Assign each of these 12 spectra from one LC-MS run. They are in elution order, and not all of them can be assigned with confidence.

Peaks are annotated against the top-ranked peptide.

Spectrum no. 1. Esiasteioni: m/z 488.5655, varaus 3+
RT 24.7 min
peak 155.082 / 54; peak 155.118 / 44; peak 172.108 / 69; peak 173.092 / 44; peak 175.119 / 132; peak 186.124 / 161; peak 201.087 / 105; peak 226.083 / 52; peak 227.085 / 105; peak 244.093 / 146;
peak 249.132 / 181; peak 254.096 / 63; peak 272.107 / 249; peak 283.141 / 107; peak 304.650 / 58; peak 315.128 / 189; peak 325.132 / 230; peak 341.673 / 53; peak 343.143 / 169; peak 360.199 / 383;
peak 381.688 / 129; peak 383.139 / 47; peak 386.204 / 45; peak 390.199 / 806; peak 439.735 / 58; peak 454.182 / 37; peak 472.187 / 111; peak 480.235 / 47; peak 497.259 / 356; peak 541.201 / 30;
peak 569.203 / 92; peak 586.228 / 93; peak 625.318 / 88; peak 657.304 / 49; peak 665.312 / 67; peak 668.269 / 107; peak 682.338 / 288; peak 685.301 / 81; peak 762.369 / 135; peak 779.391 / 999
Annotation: 155.082 is int PG, 173.092 is int AE-CO, 175.119 is y1, 201.087 is int AE, 226.083 is int EN-H2O, 244.093 is int EN, 249.132 is y4++, 254.096 is b2-H2O, 272.107 is b2, 283.141 is int PGQ, 304.650 is y5-NH3++, 315.128 is int AEN, 325.132 is b3-H2O, 341.673 is y6++, 343.143 is b3, 360.199 is y3, 381.688 is y7-NH3++, 390.199 is y7++, 439.735 is y8++, 472.187 is b4, 480.235 is y4-NH3, 497.259 is y4, 569.203 is b5-NH3, 586.228 is b5, 625.318 is y5, 657.304 is a6, 665.312 is y6-NH3, 668.269 is b6-NH3, 682.338 is y6, 685.301 is b6, 762.369 is y7-NH3, 779.391 is y7
Top hit: C[+39.9949]KAENVPGQHGQR [75%]

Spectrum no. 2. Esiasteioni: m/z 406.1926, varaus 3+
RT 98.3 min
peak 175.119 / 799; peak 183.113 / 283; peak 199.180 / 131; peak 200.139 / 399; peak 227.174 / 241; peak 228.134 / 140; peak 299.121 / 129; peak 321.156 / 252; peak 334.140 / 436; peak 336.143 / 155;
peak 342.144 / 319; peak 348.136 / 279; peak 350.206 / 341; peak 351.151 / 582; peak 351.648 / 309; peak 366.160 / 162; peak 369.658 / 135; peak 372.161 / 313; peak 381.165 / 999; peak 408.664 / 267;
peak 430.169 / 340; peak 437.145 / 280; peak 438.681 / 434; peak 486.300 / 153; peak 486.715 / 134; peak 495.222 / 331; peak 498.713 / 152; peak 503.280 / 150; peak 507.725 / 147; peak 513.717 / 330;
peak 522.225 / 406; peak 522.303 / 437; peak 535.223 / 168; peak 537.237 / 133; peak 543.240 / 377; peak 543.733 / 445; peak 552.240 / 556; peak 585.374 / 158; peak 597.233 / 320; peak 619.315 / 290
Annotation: 175.119 is y1, 200.139 is a2, 228.134 is b2, 321.156 is y2-NH3, 430.169 is y7-NH3++, 438.681 is y7++, 495.222 is y8++, 522.303 is y4, 543.240 is y9-H2O++, 543.733 is y9-NH3++, 552.240 is y9++, 619.315 is y5-NH3
Top hit: INIDSNALYR and a calcium ion in place of two protons (+37.947 Da), position not fixed by the fragments [90%]
Organism: Pseudomonas aeruginosa

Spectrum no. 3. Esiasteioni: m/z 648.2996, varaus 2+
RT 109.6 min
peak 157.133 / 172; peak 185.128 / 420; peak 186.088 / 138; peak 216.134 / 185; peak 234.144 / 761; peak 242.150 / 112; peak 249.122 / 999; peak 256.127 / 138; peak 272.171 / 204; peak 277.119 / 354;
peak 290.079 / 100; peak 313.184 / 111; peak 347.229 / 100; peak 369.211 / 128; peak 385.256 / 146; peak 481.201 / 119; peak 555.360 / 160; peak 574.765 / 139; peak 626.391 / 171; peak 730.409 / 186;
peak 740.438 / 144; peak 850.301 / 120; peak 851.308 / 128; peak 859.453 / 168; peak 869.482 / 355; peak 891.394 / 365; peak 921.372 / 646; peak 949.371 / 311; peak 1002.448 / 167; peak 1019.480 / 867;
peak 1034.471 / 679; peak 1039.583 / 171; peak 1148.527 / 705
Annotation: 216.134 is y2-H2O, 234.144 is y2, 249.122 is a2, 277.119 is b2, 290.079 is int EC[+57.0215], 347.229 is y3, 574.765 is y9++, 850.301 is b6, 851.308 is b6 isotope, 859.453 is y7, 921.372 is a7, 949.371 is b7, 1002.448 is y8-NH3, 1019.480 is y8, 1148.527 is y9
Top hit: FEC[+57.0215]EVYVLSK with a sodium ion in place of a proton (+21.982 Da); the site is not settled [90%]
Organism: Pseudomonas aeruginosa

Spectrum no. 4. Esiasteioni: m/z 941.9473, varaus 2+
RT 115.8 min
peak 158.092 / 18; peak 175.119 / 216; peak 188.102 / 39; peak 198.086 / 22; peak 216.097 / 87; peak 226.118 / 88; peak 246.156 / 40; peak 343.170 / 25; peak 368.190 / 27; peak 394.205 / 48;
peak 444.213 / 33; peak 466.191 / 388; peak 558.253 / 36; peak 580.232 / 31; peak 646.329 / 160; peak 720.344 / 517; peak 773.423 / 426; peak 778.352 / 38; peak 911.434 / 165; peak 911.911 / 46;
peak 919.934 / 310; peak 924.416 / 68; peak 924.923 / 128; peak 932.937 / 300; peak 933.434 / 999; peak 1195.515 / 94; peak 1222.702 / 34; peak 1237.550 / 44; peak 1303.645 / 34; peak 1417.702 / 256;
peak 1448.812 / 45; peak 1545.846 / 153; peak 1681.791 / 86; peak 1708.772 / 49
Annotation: 158.092 is y1-NH3, 175.119 is y1, 188.102 is a2, 198.086 is b2-H2O, 216.097 is b2, 246.156 is y2, 343.170 is y3-NH3, 466.191 is b4, 580.232 is b5, 646.329 is y6, 932.937 is precursor-H2O++, 933.434 is precursor-NH3++, 1303.645 is y12, 1417.702 is y13, 1708.772 is b16
Top hit: NTIDNLTNISENATNAR + a sodium ion in place of a proton (+21.982 Da) (site open) [40%]

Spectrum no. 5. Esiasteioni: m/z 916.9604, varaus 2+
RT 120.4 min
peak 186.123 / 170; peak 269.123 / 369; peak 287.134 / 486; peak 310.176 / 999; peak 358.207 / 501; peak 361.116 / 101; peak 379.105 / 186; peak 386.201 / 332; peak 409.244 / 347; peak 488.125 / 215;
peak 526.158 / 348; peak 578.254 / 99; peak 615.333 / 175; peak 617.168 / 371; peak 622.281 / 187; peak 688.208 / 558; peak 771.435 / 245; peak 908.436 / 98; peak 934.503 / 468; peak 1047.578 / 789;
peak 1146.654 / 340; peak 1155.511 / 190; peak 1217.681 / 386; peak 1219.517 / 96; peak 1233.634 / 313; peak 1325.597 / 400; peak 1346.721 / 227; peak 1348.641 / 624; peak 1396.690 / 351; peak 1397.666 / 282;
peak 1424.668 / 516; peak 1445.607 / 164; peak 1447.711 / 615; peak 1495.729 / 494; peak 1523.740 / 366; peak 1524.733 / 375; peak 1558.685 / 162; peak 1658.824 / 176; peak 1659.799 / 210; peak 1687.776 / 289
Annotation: 269.123 is b3-H2O, 287.134 is b3, 310.176 is y2, 358.207 is a4, 386.201 is b4, 409.244 is y3, 622.281 is b6, 908.436 is precursor-NH3++, 1155.511 is b10, 1325.597 is b12, 1348.641 is y11, 1424.668 is b13, 1447.711 is y12, 1523.740 is b14, 1524.733 is b14 isotope
Top hit: ATNVVDNYQQLGVVYK with a sodium ion in place of a proton (+21.982 Da); the site is not settled [90%]

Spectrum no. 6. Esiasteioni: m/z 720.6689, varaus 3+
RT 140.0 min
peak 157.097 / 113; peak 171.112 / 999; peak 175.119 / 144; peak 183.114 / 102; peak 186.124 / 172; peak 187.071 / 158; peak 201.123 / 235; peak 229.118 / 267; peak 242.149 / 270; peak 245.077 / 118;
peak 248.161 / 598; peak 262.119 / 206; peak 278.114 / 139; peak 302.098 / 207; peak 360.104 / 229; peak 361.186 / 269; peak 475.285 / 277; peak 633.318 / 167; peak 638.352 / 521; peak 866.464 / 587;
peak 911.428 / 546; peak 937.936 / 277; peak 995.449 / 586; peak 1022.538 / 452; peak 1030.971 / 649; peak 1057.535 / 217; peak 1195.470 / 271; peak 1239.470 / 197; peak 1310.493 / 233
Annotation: 157.097 is int GV, 171.112 is b2, 187.071 is int AD, 201.123 is int EV-CO, 229.118 is int EV, 248.161 is y2, 278.114 is int YN, 475.285 is y4, 638.352 is y5, 866.464 is y7, 937.936 is y17++, 995.449 is y18++, 1030.971 is y19++, 1195.470 is b12
Top hit: VADDEVETGEAGVDIYNLTK + a sodium ion in place of a proton (+21.982 Da) (site open) [40%]

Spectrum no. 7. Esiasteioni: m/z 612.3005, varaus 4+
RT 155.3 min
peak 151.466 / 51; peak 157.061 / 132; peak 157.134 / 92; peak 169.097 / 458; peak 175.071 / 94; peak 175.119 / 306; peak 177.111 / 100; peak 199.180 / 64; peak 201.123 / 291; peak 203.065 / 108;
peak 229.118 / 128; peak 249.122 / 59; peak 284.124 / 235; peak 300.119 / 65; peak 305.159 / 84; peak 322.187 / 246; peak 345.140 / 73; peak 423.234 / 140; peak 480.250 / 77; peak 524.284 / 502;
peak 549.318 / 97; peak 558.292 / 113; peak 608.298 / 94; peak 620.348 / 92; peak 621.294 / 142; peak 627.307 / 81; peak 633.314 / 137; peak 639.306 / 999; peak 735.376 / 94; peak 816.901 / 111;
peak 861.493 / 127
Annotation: 169.097 is b2, 175.119 is y1, 201.123 is int LS, 229.118 is int DL, 249.122 is int TF, 284.124 is int PAD, 305.159 is y2-NH3, 322.187 is y2, 345.140 is int TGAD, 423.234 is y3, 524.284 is y4, 621.294 is y5-H2O, 639.306 is y5
Top hit: PAPADLSIDHYGLTGADLDTTFR [90%]
Cleavages seen: 6 of 22; Organism: Pseudomonas aeruginosa

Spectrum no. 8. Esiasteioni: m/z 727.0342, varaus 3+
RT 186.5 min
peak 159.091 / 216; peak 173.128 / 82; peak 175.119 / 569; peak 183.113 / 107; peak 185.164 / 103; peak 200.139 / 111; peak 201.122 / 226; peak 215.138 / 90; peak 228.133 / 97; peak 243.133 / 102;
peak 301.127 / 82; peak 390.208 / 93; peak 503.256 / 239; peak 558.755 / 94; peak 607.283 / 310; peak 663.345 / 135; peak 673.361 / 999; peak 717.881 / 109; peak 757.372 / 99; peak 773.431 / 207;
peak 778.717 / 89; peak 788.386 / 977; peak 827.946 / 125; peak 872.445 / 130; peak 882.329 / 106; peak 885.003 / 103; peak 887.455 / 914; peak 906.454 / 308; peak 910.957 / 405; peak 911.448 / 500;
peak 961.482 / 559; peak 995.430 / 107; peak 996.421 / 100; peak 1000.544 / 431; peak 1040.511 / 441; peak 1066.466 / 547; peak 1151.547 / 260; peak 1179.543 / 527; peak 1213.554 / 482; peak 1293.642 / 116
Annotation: 175.119 is y1, 503.256 is y4, 673.361 is y6, 717.881 is y13++, 788.386 is y7, 887.455 is y8, 910.957 is y17++, 961.482 is y18++, 995.430 is b10, 1000.544 is y9, 1040.511 is y20++, 1066.466 is b11, 1151.547 is a12, 1179.543 is b12
Top hit: VGTTGDDVDLALLVDGLQAER and a sodium ion in place of a proton (+21.982 Da), position not fixed by the fragments [90%]
Organism: Pseudomonas aeruginosa

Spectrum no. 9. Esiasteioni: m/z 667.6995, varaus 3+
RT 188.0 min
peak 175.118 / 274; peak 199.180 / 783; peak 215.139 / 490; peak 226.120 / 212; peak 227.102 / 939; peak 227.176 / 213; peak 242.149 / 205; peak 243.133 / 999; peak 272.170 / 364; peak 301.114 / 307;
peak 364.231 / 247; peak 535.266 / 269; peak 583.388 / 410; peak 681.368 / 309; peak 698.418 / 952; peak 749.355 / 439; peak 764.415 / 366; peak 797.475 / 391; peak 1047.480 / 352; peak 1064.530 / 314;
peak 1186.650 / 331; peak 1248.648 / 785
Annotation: 175.118 is y1, 242.149 is b3, 272.170 is y2, 583.388 is y5, 698.418 is y6, 797.475 is y7, 1186.650 is y10
Top hit: AAVGALISMPEYVDVIVPR selected as M+1 [90%]
Cleavages seen: 7 of 18; Organism: Pseudomonas aeruginosa

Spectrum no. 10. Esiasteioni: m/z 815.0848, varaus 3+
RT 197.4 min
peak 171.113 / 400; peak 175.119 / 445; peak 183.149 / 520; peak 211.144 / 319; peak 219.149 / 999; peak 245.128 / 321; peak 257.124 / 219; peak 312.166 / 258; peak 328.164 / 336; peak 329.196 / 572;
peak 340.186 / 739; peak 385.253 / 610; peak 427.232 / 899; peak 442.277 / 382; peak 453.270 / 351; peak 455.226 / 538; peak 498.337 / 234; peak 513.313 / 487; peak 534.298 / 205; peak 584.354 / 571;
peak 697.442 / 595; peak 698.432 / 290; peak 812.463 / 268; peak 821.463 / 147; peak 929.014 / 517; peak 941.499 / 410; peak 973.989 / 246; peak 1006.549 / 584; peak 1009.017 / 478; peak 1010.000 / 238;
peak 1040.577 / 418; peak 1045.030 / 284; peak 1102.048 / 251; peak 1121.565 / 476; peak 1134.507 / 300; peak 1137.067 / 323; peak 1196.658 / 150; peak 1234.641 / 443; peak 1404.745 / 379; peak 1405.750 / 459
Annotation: 171.113 is b2, 175.119 is y1, 183.149 is int LP-CO, 211.144 is int LP, 257.124 is int ANA, 312.166 is y3-NH3, 328.164 is int ANAA, 329.196 is y3, 427.232 is b5, 442.277 is y4, 513.313 is y5, 584.354 is y6, 697.442 is y7, 812.463 is y8, 941.499 is y9, 1009.017 is y20++, 1040.577 is y10, 1134.507 is b12, 1137.067 is y23++, 1196.658 is y12
Top hit: AVANAAEEDGLALGVVEDLAALPGR + a sodium ion in place of a proton (+21.982 Da) (site open) [90%]
Organism: Pseudomonas aeruginosa

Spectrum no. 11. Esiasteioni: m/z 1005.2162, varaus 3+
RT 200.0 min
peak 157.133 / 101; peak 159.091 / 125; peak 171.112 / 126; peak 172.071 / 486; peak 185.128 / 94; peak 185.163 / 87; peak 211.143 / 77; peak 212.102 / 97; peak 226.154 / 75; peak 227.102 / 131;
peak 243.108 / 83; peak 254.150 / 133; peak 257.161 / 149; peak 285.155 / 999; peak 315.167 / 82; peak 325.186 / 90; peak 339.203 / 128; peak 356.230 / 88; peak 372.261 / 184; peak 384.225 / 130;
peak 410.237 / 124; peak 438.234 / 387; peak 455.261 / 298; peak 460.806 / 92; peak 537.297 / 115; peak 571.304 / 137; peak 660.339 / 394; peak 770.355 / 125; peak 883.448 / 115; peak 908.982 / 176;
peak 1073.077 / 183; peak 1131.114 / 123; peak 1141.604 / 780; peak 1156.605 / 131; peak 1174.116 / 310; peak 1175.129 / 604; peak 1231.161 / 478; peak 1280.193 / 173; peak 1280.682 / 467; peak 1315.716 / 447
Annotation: 157.133 is int AI-CO, 171.112 is int VA, 172.071 is b2, 185.128 is int AI, 211.143 is int PL, 226.154 is int KP, 257.161 is a3, 285.155 is b3, 315.167 is y3-H2O, 339.203 is int GPLA, 356.230 is a4, 384.225 is b4, 438.234 is y8++, 455.261 is b5, 537.297 is b6-NH3, 660.339 is y6, 1174.116 is y24++, 1280.193 is y26++, 1315.716 is y27++
Top hit: GNLVAVISDGTAILGLGNLGPLASKPVMEGK plus a sodium ion in place of a proton (+21.982 Da), site not determined [40%]

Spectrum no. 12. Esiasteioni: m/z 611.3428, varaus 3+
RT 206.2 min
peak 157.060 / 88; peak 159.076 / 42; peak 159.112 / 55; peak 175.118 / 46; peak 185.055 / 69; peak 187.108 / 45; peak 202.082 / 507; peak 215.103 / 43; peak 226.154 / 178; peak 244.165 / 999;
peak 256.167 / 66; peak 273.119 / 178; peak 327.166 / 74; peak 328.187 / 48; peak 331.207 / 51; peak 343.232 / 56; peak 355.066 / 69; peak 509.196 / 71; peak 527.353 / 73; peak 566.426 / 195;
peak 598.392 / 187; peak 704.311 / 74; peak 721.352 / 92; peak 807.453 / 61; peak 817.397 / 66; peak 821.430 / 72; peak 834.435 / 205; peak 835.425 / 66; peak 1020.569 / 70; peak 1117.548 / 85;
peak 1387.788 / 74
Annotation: 159.112 is int SV-CO, 185.055 is b2-NH3, 187.108 is int SV, 202.082 is b2, 215.103 is int VD, 226.154 is y2-H2O, 244.165 is y2, 256.167 is int AAL, 273.119 is b3, 328.187 is int IVD, 343.232 is y3, 509.196 is b5, 527.353 is y5, 598.392 is y6, 721.352 is b7, 807.453 is y16-NH3++, 817.397 is b8-NH3, 834.435 is b8, 1117.548 is b11-H2O
Top hit: SNAVDVIIVDSVAALVPK and a sodium ion in place of a proton (+21.982 Da), position not fixed by the fragments [90%]
Organism: Pseudomonas aeruginosa

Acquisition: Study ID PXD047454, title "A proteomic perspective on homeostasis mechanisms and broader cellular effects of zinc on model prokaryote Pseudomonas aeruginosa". The sample comes from Pseudomonas aeruginosa PAO1. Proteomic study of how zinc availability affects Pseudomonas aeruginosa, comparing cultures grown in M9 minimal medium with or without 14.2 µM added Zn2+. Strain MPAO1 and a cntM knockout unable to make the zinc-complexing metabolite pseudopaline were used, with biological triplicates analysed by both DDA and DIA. Conditions of this sample: material: cells; medium: M9 minimal medium; time: 16 h (mid-log phase). Protease used: trypsin. Instrument for these spectra: Q Exactive.